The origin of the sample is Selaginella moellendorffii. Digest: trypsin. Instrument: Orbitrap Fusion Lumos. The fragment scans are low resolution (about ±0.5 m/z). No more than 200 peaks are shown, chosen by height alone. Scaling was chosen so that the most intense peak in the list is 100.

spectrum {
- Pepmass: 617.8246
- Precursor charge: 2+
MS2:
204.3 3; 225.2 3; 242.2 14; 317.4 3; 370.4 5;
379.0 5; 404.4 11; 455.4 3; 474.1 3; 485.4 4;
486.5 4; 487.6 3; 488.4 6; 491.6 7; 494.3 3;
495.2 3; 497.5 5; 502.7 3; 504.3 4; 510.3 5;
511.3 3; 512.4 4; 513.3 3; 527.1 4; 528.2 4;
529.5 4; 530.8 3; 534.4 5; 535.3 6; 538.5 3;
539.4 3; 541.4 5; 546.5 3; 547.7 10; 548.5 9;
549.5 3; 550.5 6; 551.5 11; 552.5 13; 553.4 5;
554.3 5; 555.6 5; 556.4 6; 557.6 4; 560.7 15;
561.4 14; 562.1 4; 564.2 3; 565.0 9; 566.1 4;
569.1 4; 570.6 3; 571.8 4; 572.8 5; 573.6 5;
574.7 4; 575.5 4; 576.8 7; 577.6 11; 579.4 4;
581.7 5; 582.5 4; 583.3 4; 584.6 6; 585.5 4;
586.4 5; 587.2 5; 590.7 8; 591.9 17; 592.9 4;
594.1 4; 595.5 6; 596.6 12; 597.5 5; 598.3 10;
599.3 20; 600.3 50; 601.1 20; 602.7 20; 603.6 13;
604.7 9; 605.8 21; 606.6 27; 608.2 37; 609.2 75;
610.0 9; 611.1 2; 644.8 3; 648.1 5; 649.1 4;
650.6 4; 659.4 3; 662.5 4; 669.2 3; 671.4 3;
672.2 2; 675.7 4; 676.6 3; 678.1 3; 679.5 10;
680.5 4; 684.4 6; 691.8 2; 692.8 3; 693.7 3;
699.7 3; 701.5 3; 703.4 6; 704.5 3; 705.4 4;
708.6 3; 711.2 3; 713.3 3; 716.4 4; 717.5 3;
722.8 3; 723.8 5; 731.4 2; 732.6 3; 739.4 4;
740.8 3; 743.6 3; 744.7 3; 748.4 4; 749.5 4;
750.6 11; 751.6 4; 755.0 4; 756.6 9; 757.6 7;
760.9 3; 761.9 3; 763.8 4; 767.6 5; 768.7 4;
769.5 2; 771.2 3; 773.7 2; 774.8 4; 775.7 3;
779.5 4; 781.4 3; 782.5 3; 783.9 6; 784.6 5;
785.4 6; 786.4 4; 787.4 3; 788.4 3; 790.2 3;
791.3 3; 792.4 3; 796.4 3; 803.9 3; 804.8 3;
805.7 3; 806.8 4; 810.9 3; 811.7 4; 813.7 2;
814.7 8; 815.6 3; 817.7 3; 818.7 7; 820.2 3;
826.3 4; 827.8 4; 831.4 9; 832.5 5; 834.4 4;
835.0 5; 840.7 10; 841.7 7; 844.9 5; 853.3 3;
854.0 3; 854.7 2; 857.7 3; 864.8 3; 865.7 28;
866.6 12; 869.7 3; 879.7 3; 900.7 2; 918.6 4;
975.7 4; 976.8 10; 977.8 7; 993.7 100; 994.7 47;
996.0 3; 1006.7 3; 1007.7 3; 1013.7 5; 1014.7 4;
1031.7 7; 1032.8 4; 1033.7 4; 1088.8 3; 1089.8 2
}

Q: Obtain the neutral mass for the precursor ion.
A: Evaluating 2 × (m/z − 1.00728) gives 1233.635 Da.

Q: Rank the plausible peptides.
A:
1. LQQDAQFSIGK - 0.99

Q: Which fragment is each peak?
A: y_2 at 204.3, b_2 at 242.2, y_3 at 317.4, b_3 at 370.4, y_4 at 404.4, b_4 at 485.4, y_5 at 551.5, y_10-H2O²⁺ at 552.5, b_5 at 556.4, y_10²⁺ at 561.4, precursor-H2O²⁺ at 609.2, y_6 at 679.5, y_6 13C at 680.5, b_6 at 684.4, y_7 at 750.6, y_7 13C at 751.6, b_7 at 831.4, b_7 13C at 832.5, y_8 at 865.7, y_8 13C at 866.6, b_8 at 918.6, y_9 at 993.7, y_9 13C at 994.7, b_9 at 1031.7, b_9 13C at 1032.8

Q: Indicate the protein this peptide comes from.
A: Cytochrome c-552/DMSO reductase-like haem-binding domain-containing protein (SELMODRAFT_416108, D8RY39), residues 266 to 276 (not unique: other genes encoding it, 2).

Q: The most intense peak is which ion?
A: The peak at m/z 993.7 is y_9: the last 9 residues (QDAQFSIGK), charge 1+.